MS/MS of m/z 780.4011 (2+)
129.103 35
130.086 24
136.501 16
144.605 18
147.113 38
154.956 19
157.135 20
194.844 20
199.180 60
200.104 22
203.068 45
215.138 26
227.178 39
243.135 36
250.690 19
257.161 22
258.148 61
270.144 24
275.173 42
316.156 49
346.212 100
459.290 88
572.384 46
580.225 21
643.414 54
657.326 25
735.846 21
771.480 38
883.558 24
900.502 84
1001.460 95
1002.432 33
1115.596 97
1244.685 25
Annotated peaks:
y1: 147.113
y2: 275.173
y3: 346.212
y4: 459.290
y5: 572.384
y6: 643.414
y7: 771.480
y8: 900.502
y10: 1115.596
b2: 203.068
b3: 316.156
y1-H2O: 129.103
y1-NH3: 130.086
y2-H2O: 257.161
y2-NH3: 258.148
int. LL-CO: 199.180
int. QA: 200.104
int. LL: 227.178
int. LE: 243.135
First choice: SDLESQEQALLAQK
Est. probability: 99%
Theoretical neutral mass: 1558.7839 Da | Error: +2.4 ppm | Bond coverage: 11 of 13 | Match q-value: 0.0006 | Precursor neutral mass: 1558.788 Da | Stretches of unproven order: S1-D2, S5-Q6

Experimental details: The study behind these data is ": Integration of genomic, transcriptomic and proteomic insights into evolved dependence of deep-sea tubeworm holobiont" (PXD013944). Trophosome proteins extracted, separated by SDS-PAGE, in-gel trypsin digested; LC-MS/MS on LTQ Orbitrap; Mascot search against host and symbiont databases, emPAI quantitation. Sample conditions: organism: Paraescarpia echinospica with endosymbiont; material: trophosome; setting: deep-sea cold seep. Cleavage enzyme: trypsin. These spectra were measured on LTQ Orbitrap.